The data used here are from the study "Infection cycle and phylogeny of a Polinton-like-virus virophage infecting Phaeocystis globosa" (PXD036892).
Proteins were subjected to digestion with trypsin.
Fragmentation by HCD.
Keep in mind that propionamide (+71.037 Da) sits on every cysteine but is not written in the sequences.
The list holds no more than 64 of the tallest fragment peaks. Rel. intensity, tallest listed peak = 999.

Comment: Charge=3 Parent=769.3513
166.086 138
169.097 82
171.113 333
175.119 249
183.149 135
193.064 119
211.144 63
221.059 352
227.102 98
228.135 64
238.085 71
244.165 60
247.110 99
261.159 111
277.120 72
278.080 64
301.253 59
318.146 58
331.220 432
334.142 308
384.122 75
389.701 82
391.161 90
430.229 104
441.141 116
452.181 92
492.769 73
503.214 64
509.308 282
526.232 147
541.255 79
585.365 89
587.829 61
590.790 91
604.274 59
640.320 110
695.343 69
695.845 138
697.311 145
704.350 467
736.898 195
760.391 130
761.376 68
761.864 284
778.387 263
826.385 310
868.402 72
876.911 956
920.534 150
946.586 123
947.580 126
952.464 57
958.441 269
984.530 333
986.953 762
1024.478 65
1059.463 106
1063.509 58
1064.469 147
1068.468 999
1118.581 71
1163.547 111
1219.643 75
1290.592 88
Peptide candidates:
  GIM(diox)GYTEDQVVSTDFQGDRR - very likely, 90%
Mods: dioxidation on M3 | Theoretical neutral mass: 2305.0281 Da | Precursor mass error: +1.7 ppm | Intensity explained: 66% | Cleavages seen: 13 of 19 | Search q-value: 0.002 | Order taken from the database: G1-I2, S12-D14, F15-D18
Ion assignments: 1068.468 [y18^2+] | 876.911 [y15^2+] | 986.953 [y17^2+] | 704.350 [y12^2+] | 331.220 [y2] | 221.059 [M(diox)G internal] | 171.113 [b2] | 826.385 [y14^2+] | 334.142 [b3] | 761.864 [y13^2+] | 958.441 [y16^2+] | 778.387 [y6] | 175.119 [y1] | 1064.469 [y9-NH3] | 760.391 [y6-H2O] | 193.064 [M(diox)G-CO internal] | 1163.547 [y10-NH3] | 640.320 [y11^2+] | 1059.463 [y18-H2O^2+] | 590.790 [y10^2+] | 391.161 [b4] | 389.701 [y6^2+] | 541.255 [y9^2+] | 384.122 [M(diox)GY internal] | 868.402 [y15-NH3^2+] | 277.120 [IM(diox) internal] | 695.343 [y12-H2O^2+] | 228.135 [QV internal]